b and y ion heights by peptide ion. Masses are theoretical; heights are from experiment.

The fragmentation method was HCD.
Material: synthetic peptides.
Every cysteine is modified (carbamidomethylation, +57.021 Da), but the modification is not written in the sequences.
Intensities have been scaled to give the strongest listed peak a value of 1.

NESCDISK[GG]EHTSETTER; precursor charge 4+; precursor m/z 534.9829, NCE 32
```
175.119 / 0.09 "y1"
244.093 / 0.17 "b2"
304.162 / 0.10 "y2"
331.125 / 0.03 "b3"
405.209 / 0.19 "y3"
473.555 / 0.08 "y11^3+"
480.723 / 0.04 "y8^2+"
506.257 / 0.18 "y4"
511.250 / 0.04 "y12^3+"
545.244 / 0.06 "y9^2+"
602.936 / 0.08 "y14^3+"
606.182 / 0.10 "b5"
631.946 / 0.06 "y15^3+"
635.299 / 0.11 "y5"
666.313 / 0.22 "y10^2+"
709.829 / 1.00 "y11^2+"
722.332 / 0.19 "y6"
766.371 / 0.21 "y12^2+"
823.379 / 0.17 "y7"
823.884 / 0.39 "y13^2+"
960.438 / 0.12 "y8"
1089.481 / 0.08 "y9"
```

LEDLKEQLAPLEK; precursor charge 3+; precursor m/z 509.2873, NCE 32
```
147.113 / 0.30 "y1"
243.134 / 0.35 "b2"
243.650 / 0.06 "y4^2+"
276.155 / 0.23 "y2"
279.168 / 0.02 "y5^2+"
358.161 / 0.15 "b3"
389.239 / 0.08 "y3"
464.261 / 0.02 "y8^2+"
486.292 / 1.00 "y4"
528.308 / 0.50 "y9^2+"
557.329 / 0.37 "y5"
584.850 / 0.37 "y10^2+"
599.340 / 0.02 "b5"
642.364 / 0.68 "y11^2+"
670.413 / 0.20 "y6"
706.885 / 0.69 "y12^2+"
728.383 / 0.04 "b6"
798.472 / 0.24 "y7"
856.441 / 0.12 "b7"
927.515 / 0.54 "y8"
969.525 / 0.02 "b8"
1040.562 / 0.02 "b9"
1055.609 / 0.11 "y9"
1137.615 / 0.04 "b10"
```

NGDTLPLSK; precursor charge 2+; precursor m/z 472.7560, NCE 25
```
147.113 / 0.06 "y1"
172.072 / 0.36 "b2"
234.145 / 0.15 "y2"
287.099 / 0.16 "b3"
329.710 / 0.02 "y6^2+"
347.229 / 0.04 "y3"
388.146 / 0.08 "b4"
444.282 / 1.00 "y4"
501.230 / 0.03 "b5"
557.366 / 0.26 "y5"
658.413 / 0.43 "y6"
773.440 / 0.28 "y7"
830.462 / 0.25 "y8"
```

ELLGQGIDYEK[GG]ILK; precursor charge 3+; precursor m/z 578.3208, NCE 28
```
147.113 / 0.21 "y1"
243.134 / 0.21 "b2"
260.197 / 0.13 "y2"
308.213 / 0.02 "y4^2+"
373.281 / 0.07 "y3"
454.266 / 0.12 "y6^2+"
511.779 / 0.11 "y7^2+"
541.298 / 0.02 "b5"
568.322 / 0.05 "y8^2+"
596.832 / 0.37 "y9^2+"
598.320 / 0.05 "b6"
615.419 / 0.17 "y4"
660.862 / 0.15 "y10^2+"
689.372 / 1.00 "y11^2+"
711.404 / 0.03 "b7"
744.461 / 0.21 "y5"
745.914 / 0.66 "y12^2+"
802.456 / 0.04 "y13^2+"
826.430 / 0.03 "b8"
907.525 / 0.24 "y6"
1022.552 / 0.60 "y7"
1118.536 / 0.03 "b10"
1135.636 / 0.05 "y8"
1192.657 / 0.25 "y9"
```

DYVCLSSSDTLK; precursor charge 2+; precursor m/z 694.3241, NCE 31
```
147.113 / 0.09 "y1"
260.197 / 0.05 "y2"
279.098 / 0.86 "b2"
361.245 / 0.10 "y3"
378.166 / 0.21 "b3"
476.271 / 0.05 "y4"
505.745 / 0.08 "y9^2+"
538.197 / 0.06 "b4"
563.304 / 0.09 "y5"
650.336 / 0.23 "y6"
737.368 / 0.80 "y7"
850.452 / 0.60 "y8"
1010.482 / 1.00 "y9"
1109.551 / 0.23 "y10"
```

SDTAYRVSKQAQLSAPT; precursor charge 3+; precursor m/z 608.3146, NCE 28
```
120.066 / 0.01 "y1"
203.066 / 0.07 "b2"
217.118 / 1.00 "y2"
288.155 / 0.05 "y3"
304.114 / 0.04 "b3"
375.151 / 0.02 "b4"
568.788 / 0.02 "b10^2+"
604.307 / 0.02 "b11^2+"
668.336 / 0.04 "b12^2+"
694.315 / 0.04 "b6"
724.878 / 0.04 "b13^2+"
760.415 / 0.04 "y14^2+"
768.394 / 0.05 "b14^2+"
793.384 / 0.05 "b7"
803.913 / 0.20 "b15^2+"
810.939 / 0.03 "y15^2+"
880.416 / 0.06 "b8"
1008.511 / 0.02 "b9"
1207.607 / 0.01 "b11"
```